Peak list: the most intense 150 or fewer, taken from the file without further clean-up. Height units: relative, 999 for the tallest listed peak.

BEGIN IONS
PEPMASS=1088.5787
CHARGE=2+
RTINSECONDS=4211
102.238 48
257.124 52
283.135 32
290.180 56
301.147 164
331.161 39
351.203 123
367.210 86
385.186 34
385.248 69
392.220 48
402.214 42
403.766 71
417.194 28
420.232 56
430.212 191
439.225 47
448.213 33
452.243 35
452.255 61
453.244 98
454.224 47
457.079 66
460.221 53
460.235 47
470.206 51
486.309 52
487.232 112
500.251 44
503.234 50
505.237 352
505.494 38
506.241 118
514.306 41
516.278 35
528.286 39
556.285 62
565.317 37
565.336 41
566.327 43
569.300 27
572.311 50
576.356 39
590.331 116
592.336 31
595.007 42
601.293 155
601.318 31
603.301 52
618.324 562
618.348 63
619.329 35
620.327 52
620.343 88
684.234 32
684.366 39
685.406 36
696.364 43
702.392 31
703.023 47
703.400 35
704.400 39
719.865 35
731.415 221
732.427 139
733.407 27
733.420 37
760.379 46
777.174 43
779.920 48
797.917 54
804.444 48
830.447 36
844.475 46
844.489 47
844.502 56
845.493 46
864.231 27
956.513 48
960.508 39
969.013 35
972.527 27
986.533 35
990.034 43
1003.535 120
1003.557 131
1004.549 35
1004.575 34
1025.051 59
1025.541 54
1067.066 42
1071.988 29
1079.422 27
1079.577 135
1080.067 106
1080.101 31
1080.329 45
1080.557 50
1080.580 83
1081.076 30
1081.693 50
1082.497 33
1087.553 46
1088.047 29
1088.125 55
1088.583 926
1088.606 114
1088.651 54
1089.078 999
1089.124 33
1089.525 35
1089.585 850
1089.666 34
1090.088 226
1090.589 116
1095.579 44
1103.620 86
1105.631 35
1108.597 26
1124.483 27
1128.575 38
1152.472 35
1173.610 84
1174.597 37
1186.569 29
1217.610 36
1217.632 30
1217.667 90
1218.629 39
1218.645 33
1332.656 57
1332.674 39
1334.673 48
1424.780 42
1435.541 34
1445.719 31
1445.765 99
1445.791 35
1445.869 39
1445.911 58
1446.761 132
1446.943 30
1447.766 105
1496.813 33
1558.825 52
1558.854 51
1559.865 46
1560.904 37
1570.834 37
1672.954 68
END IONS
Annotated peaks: 351.20 y(3) +FGK, 452.26 y(4) +T, 565.34 y(5) +L, 702.39 y(6) +H, 1003.56 y(9) +SLT, 1217.67 y(11) +DV, 1332.67 y(12) +D, 1445.77 y(13) +L, 1558.85 y(14) +I, 779.92 y(14)++, 301.15 b(3) +[Carbamidomethyl]-AAT, 448.21 b(4) +F, 505.24 b(5) +G, 618.32 b(6) +L, 731.42 b(7) +I, 844.49 b(8) +L, 1173.61 b(11) +DDV, 986.53 y(9)-NH3, 283.14 b(3)-H2O, 430.21 b(4)-H2O, 487.23 b(5)-H2O, 590.33 a(6), 1079.58 prec-H2O++, 1088.58 prec++, 453.24 internal THLT, 506.24 b(5) isotope, 619.33 b(6) isotope, 845.49 b(8) isotope, 1089.08 prec++ isotope, 1089.59 prec++ 2nd isotope, 1090.09 prec++ 3rd isotope, 1559.87 y(14) isotope
Candidates, best first:
* [Carbamidomethyl]-AATFGLILDDVSLTHLTFGK	more likely than not
Precursor neutral mass: 2175.143 Da

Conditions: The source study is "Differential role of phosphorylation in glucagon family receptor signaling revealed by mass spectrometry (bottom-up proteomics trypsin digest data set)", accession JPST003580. The origin of the sample is Homo sapiens. The sample: strain: FreeStyle 293-F; material: cells; treatment: glucagon (1-29); dose: 1 µM; time: 10 min. The peptides result from digestion with trypsin.